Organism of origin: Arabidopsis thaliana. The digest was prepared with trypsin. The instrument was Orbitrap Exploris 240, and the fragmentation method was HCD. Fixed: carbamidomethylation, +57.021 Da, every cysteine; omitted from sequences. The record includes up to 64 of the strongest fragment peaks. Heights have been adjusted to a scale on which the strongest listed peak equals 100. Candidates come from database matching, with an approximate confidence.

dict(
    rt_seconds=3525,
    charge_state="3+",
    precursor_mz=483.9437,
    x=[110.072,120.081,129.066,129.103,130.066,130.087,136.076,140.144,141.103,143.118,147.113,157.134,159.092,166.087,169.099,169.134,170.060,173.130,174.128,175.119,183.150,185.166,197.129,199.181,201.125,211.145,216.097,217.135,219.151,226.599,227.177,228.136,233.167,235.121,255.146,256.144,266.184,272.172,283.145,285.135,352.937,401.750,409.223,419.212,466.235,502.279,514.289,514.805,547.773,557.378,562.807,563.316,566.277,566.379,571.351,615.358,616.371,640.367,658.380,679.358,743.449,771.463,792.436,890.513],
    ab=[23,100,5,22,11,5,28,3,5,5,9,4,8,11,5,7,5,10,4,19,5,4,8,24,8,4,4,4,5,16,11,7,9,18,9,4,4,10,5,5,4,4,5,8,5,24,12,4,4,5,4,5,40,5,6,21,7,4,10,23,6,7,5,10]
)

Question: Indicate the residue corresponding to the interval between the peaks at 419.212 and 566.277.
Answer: The distance between the peaks is 147.065, which fits the residue mass of phenylalanine (F), 147.068.

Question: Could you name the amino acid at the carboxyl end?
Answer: It is arginine (R).

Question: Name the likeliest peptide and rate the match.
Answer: TKLDLSIIFM(ox)PR [99%]

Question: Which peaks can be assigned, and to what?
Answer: 120.081 = immonium F | 175.119 = y1 | 255.146 = y2-NH3 | 272.172 = y2 | 419.212 = y3 | 502.279 = y4-CH4SO | 566.277 = y4 | 571.351 = b5 | 615.358 = y5-CH4SO | 640.367 = b6-H2O | 658.380 = b6 | 679.358 = y5 | 771.463 = b7 | 792.436 = y6

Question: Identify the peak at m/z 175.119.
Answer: Ion y1 is the peak at m/z 175.119: the last residue (R), charge 1+.